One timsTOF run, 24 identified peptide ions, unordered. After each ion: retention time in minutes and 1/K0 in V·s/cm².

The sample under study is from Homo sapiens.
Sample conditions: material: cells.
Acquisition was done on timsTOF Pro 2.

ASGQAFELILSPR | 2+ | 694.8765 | 89.4 min | 0.991
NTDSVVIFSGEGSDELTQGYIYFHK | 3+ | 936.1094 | 98.5 min | 1.034
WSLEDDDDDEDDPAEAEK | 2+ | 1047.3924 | 72.9 min | 1.114
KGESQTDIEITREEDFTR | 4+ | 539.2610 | 57.3 min | 0.825
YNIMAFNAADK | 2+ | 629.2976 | 73.0 min | 0.899
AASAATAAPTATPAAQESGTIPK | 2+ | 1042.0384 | 55.0 min | 1.178
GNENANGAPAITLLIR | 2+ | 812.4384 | 89.7 min | 1.032
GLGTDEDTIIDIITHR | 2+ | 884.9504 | 101.0 min | 1.122
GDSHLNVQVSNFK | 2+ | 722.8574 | 53.3 min | 0.977
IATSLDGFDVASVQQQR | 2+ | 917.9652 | 83.6 min | 1.068
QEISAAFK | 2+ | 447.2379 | 45.1 min | 0.787
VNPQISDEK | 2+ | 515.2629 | 34.1 min | 0.808
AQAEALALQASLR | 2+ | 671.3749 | 70.2 min | 0.956
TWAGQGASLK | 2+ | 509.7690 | 44.1 min | 0.824
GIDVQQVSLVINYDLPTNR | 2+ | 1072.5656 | 101.1 min | 1.199
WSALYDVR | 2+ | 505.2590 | 68.0 min | 0.821
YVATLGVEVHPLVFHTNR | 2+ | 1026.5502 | 81.4 min | 1.243
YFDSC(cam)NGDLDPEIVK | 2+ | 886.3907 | 79.6 min | 1.070
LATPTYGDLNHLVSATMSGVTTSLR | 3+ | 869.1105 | 107.4 min | 1.005
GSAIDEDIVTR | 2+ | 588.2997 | 55.5 min | 0.875
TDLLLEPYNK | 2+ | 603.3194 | 71.9 min | 0.895
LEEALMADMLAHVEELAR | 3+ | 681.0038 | 111.6 min | 0.861
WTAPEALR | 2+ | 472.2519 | 57.5 min | 0.797
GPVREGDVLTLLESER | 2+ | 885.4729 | 89.7 min | 1.081